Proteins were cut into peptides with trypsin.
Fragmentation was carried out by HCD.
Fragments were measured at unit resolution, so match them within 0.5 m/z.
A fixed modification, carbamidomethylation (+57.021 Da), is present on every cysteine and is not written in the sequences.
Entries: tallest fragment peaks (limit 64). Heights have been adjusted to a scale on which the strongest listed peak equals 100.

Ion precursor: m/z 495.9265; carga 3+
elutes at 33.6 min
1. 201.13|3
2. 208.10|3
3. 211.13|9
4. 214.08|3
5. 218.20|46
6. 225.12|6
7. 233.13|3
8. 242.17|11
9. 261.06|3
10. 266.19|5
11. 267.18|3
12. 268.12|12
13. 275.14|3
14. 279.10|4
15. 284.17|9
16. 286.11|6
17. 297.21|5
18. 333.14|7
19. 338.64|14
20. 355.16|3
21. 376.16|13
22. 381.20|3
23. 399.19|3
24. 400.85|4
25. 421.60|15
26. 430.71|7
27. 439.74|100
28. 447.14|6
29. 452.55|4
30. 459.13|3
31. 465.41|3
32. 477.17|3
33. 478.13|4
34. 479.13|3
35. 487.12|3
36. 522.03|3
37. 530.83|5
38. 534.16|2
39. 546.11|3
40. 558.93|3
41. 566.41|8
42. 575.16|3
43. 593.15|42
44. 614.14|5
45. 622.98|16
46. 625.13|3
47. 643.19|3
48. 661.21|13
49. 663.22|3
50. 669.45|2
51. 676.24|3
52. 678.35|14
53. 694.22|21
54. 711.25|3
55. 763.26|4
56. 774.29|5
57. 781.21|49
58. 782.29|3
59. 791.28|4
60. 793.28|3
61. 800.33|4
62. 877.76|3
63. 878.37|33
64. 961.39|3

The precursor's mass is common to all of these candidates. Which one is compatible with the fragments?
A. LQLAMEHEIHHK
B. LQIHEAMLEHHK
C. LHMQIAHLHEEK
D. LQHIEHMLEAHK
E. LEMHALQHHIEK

LQLAMEHEIHHK, choice A. Matched b and y ions by option: 15 for A, 8 for B, 2 for C, 5 for D and 3 for E.

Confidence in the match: 99%
Explained peaks:
211.13,y3++
242.17,b2
284.17,y2
355.16,b3
400.85,y6++
465.41,y7++
530.83,y8++
566.41,y9++
593.15,b10-H2O++
622.98,y10++
661.21,b11-H2O++
663.22,y5
800.33,y6